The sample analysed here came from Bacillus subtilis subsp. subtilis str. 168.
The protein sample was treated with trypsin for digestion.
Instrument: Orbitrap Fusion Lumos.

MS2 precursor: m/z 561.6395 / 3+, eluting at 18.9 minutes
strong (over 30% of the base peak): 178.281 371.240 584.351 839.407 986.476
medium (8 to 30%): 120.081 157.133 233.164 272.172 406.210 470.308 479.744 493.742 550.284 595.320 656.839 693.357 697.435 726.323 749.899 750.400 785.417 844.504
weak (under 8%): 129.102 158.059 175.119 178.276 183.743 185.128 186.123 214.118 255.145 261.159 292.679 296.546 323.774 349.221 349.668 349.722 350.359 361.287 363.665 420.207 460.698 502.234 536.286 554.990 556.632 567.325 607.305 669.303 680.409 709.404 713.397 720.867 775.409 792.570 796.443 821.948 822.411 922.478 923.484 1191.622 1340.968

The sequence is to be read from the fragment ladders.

The precursor ion at m/z 561.6395 carries charge 3+, so its neutral mass is 1681.897 Da.

The y-ion series, read from the C-terminus, with a start of 19.018 (water plus a proton):
y1 175.119: +156.101 = R
y2 272.172: +97.053 = P
y3 371.240: +99.068 = V
y4 470.308: +99.068 = V
y5 584.351: +114.043 = N
y6 697.435: +113.084 = L/I
y7 844.504: +147.069 = F
Taking the last y ion from MH+ leaves 838.40 = residues left unassigned

Series: b; read from: N-terminus; start: a proton (1.007):
b 669.303: +668.296 = residues left unassigned
b 726.323: +57.020 = G
b 839.407: +113.084 = L/I
b 986.476: +147.069 = F

These steps get as far as <668.296>GLFLNVVPR, leaving the gaps open. I and L are not distinguished.

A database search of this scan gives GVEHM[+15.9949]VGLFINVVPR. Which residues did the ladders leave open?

The gap of 668.296 is GVEHM[+15.9949]V, calculated 668.295.
Peptide mass: 1681.897 Da (calculated).

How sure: high, 99%
Peak annotations: y5 584.351, b9 986.476, b8 839.407, y3 371.240, immonium F 120.081, y6 697.435, y2 272.172, b9 2+ 493.742, y4 470.308, b10 2+ 550.284, b12 2+ 656.839, b7 726.323, y7 844.504, int LF-CO 233.164, b11 2+ 607.305, y2-NH3 255.145, int NV 214.118, y1 175.119, b8 2+ 420.207, b9-CH4SO 13C 923.484, b9-CH4SO 922.478, int LF 261.159, b6 669.303, y6-NH3 680.409, a2 129.102, b8-CH4SO 775.409, y5 2+ 292.679, b7 2+ 363.665, y5-NH3 567.325, y6 2+ 349.221, y3 2+ 186.123